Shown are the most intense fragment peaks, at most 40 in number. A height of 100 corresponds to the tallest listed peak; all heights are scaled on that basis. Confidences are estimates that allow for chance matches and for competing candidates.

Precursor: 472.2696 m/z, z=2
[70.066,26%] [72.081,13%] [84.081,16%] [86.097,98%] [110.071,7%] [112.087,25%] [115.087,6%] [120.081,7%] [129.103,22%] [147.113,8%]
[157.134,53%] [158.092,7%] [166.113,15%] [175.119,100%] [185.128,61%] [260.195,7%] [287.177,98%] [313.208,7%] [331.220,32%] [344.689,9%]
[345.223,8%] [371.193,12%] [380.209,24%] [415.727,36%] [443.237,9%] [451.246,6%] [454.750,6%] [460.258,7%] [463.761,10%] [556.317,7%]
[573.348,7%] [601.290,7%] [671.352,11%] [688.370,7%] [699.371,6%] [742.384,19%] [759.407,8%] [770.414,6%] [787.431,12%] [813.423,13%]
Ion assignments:
mz,ion
175.119,y1 +R
331.220,y2 +R
460.258,y3 +E
573.348,y4 +I
287.177,y4^2+
688.370,y5 +D
344.689,y5^2+
759.407,y6 +A
380.209,y6^2+
415.727,y7^2+ +A
185.128,b2 +LA
371.193,b4 +AD
158.092,y1-17
313.208,y2-18
443.237,y3-17
556.317,y4-17
671.352,y5-17
742.384,y6-17
813.423,y7-17
157.134,a2
463.761,precursor-17^2+
86.097,L/I immonium
112.087,R-17 immonium
Top hit: LAADIERR (99%)
Modifications: none | Elemental formula: C39H70N14O13 | Theoretical neutral mass: 942.5247 Da | Intensity explained: 79% | Backbone bonds with an ion: 7 of 7 | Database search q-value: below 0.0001 | From protein: Leucine--tRNA ligase (leuS, Q0RCJ1) | Protein's organism: Frankia alni | Precursor neutral mass: 942.525 Da

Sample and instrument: The sample analysed here came from Frankia alni ACN14a. Sample details: strain: ACN14a. Peptides were produced with trypsin as the protease. The peptides were measured on Q Exactive.